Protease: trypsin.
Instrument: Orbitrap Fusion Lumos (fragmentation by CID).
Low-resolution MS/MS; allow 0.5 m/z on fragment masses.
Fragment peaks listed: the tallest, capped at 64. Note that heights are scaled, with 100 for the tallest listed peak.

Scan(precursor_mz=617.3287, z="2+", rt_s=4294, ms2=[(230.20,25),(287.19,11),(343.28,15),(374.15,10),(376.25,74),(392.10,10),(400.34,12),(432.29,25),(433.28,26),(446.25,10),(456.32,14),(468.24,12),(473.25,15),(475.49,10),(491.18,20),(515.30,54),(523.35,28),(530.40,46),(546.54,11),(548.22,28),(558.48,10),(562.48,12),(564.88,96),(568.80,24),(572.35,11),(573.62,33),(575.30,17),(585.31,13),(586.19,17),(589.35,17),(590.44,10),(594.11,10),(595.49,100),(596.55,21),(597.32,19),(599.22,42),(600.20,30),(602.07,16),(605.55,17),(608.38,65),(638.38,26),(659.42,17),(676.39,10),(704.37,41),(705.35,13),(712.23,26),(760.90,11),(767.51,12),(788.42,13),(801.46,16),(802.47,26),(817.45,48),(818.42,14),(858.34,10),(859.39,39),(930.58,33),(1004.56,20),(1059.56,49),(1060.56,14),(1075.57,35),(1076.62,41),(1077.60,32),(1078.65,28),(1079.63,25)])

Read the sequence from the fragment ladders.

The precursor ion (m/z 617.3287, charge 2+) has a neutral mass of 1232.643 Da.

Starting from water plus a proton (19.018), the y series reads from the C-terminus:
y(n) 530.40: +511.38 = a gap, left open
y(n) 659.42: +129.02 = E
y(n) 788.42: +129.00 = E
What remains between the final y ion and the whole peptide (MH+)? 445.23 = a gap that could be D + T, or E + S, after taking off the terminal +229.16

Beginning at a proton (1.007), read the b ions from the N-terminus:
b2 446.25: +445.24 = a gap that could be D + T, or E + S, after taking off the terminal +229.16
b3 575.30: +129.05 = E
b4 704.37: +129.07 = E
b5 817.45: +113.08 = L/I
b6 930.58: +113.13 = L/I
b7 1059.56: +128.98 = E
From the end of the b ladder to the whole peptide (MH+, less water): 156.08 = R

The steps fix {445.24}EELLER, where a mass stands for residues that they leave open. L stands for leucine or isoleucine, which have the same mass.

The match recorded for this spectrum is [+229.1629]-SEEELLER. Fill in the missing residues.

445.24 Da is [+229.1629]-SE, whose residues add up to 445.238.
The whole peptide comes to 1232.645 Da, against 1232.643 measured.

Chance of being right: 0.99
Peak labels: 530.40 is y4; 659.42 is y5; 788.42 is y6; 446.25 is b2; 575.30 is b3; 704.37 is b4; 817.45 is b5; 930.58 is b6; 1059.56 is b7; 287.19 is y2-NH3; 676.39 is a4; 608.38 is p-H2O 2+; 705.35 is b4 iso1; 818.42 is b5 iso1; 1060.56 is b7 iso1